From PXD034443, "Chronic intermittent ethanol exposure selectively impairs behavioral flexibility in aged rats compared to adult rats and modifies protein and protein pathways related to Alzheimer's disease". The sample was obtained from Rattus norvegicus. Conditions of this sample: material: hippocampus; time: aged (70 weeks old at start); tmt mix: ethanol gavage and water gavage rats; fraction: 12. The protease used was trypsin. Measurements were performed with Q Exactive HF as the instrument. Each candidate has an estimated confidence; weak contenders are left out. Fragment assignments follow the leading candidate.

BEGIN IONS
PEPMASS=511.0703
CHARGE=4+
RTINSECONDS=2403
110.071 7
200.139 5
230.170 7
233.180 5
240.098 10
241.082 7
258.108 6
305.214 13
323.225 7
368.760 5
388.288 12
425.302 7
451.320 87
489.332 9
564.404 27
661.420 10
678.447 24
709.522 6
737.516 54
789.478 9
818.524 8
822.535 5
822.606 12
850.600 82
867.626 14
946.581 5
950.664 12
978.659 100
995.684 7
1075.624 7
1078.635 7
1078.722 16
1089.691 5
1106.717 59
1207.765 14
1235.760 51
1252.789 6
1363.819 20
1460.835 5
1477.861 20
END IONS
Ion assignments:
b3+: 978.659
y1+: 451.320
b2+: 850.600
b4+: 1106.717
b1+: 737.516
b5+: 1235.760
y2+: 564.404
y3+: 678.447
b6+: 1363.819
b7+: 1477.861
a4+: 1078.722
a5+: 1207.765
cleaved tag: 305.214
a3+: 950.664
a2+: 822.606
internal QE-H2O: 240.098
y3-NH3+: 661.420
y4-NH3+: 789.478
a1+: 709.522
internal QE: 258.108
b7-NH3+: 1460.835
b4-NH3+: 1089.691
Possible peptides:
1. (+304.21)-K(+304.21)LQQEQNLK(+304.21) (prob. 99%)
PTMs: a TMTpro tag on the N-terminus, a TMTpro tag on K1 and a TMTpro tag on K9 | Formula: C72[13C]21H160N18[15N]6O25 | Precursor error: +0.4 ppm | Bonds covered: 8 of 8 | Protein match: Coiled-coil domain containing 177 (Ccdc177, D4A8V2) | Protein's organism: Rattus norvegicus